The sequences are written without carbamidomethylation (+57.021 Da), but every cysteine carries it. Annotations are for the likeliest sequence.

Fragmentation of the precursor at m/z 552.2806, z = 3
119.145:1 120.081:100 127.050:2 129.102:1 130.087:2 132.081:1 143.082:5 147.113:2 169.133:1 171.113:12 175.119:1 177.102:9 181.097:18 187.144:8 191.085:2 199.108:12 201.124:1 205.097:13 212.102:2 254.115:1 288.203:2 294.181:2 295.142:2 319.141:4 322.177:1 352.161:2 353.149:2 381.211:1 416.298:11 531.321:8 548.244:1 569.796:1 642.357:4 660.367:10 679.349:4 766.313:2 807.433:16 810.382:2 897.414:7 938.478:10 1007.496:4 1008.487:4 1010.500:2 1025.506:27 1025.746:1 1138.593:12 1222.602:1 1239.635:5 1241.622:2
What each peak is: 147.113 = y1; 416.298 = y3; 531.321 = y4; 660.367 = y5; 807.433 = y6; 938.478 = y7; 1025.506 = y8; 1138.593 = y9; 569.796 = y9(2+); 1239.635 = y10; 205.097 = b2; 319.141 = b3; 129.102 = y1-H2O; 130.087 = y1-NH3; 642.357 = y5-H2O; 322.177 = y5-NH3(2+); 1007.496 = y8-H2O; 1008.487 = y8-NH3; 1222.602 = y10-NH3; 177.102 = a2; 171.113 = internal PT-CO; 181.097 = internal PT-H2O; 199.108 = internal PT; 201.124 = internal IS; 212.102 = internal NP; 548.244 = internal FEDR; 120.081 = F immonium
Match: FGNPTISMFEDRLK 99%
Theoretical neutral mass: 1653.8185 Da
Precursor mass error: +0.9 ppm
Matched intensity: 85%
Cleavages seen: 11 of 13
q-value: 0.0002
Stretches of unproven order: F1-G2, R12-L13

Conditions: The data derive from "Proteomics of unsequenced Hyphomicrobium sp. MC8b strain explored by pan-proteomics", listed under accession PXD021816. The sample was prepared from Hyphomicrobium sp. MC8b. The enzyme used for digestion was trypsin. Instrument | Q Exactive HF.